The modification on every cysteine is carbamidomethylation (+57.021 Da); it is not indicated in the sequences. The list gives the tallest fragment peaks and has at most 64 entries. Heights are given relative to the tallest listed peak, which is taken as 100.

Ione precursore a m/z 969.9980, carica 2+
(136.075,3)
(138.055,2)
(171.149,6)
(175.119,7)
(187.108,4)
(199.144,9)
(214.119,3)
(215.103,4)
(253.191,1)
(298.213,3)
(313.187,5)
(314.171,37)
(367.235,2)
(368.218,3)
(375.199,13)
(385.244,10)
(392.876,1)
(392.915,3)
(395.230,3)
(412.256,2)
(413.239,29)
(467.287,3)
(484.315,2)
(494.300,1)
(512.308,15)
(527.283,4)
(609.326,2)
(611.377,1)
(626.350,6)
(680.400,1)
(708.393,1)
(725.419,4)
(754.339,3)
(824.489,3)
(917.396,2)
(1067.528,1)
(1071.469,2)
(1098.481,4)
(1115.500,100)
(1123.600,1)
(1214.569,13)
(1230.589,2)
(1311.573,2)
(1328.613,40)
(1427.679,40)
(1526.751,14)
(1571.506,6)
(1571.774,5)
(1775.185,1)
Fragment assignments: [(175.119, "y(1)"), (375.199, "y(3)"), (754.339, "y(6)"), (917.396, "y(7)"), (1115.500, "y(9)"), (1214.569, "y(10)"), (1328.613, "y(11)"), (1427.679, "y(12)"), (1526.751, "y(13)"), (199.144, "b(2)"), (314.171, "b(3)"), (413.239, "b(4)"), (512.308, "b(5)"), (611.377, "b(6)"), (725.419, "b(7)"), (824.489, "b(8)"), (1098.481, "y(9)-NH3"), (395.230, "b(4)-H2O"), (494.300, "b(5)-H2O"), (708.393, "b(7)-NH3"), (171.149, "a(2)"), (385.244, "a(4)"), (484.315, "a(5)"), (187.108, "int. VD-CO"), (214.119, "int. VN"), (215.103, "int. VD"), (298.213, "int. VVV"), (313.187, "int. VVN"), (412.256, "int. VVVN"), (136.075, "imm. Y")]
Match: VVDVVVNVPTYYTDAER
Certainty: high
Lower-ranked matches: none close
Modified residues: none | Calculated mass: 1937.9735 Da | Mass error: +4.1 ppm | Cleavages seen: 11 of 16 | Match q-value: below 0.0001

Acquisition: Sample: Schistosoma mansoni. Recorded for this sample: material: esophageal fragment; time: adult, 45 days after mouse infection. Cleavage enzyme: trypsin.